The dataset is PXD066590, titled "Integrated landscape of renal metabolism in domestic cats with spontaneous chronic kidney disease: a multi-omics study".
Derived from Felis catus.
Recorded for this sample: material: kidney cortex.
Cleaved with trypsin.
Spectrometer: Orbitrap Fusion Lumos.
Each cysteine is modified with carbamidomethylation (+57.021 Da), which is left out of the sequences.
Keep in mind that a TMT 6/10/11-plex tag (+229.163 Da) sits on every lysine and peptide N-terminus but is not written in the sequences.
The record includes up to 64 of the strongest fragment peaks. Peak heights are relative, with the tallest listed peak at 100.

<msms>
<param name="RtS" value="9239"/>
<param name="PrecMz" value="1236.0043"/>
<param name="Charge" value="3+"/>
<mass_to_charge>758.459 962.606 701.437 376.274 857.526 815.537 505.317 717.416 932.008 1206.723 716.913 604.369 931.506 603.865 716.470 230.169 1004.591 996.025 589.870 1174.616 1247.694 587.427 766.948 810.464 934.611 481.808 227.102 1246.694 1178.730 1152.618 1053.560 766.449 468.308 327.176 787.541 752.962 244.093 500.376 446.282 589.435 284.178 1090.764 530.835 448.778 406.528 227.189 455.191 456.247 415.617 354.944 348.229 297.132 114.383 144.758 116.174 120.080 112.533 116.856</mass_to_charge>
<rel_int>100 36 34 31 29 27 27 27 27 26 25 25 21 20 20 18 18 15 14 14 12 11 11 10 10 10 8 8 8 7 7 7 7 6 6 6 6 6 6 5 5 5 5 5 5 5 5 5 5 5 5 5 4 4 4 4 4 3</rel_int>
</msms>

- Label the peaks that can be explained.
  {"758.46": "y5", "962.61": "b4", "701.44": "y4", "376.27": "y1", "857.53": "y6", "815.54": "b3", "505.32": "y2", "717.42": "b8^2 iso1", "932.01": "b12^2 iso1", "1206.72": "b6", "716.91": "b8^2", "604.37": "b6^2 iso1", "931.51": "b12^2", "603.87": "b6^2", "716.47": "b2", "230.17": "intact tag", "1004.59": "y7", "996.03": "b13^2", "587.43": "b1", "766.95": "b9^2 iso1", "934.61": "a4", "481.81": "b4^2", "227.10": "int(PE)", "1246.69": "y9", "1178.73": "a6", "766.45": "b9^2", "787.54": "a3", "244.09": "int(QD)", "120.08": "imm(F)"}

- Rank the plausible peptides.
  KEVFPFPEVSQDELNEINQFVGPVEK
Assignment confidence: 0.99

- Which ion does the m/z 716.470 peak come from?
  The m/z 716.470 peak is b2, meaning the first 2 residues (KE), charge 1+.

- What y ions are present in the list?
  y1, y2, y4, y5, y6, y7 and y9.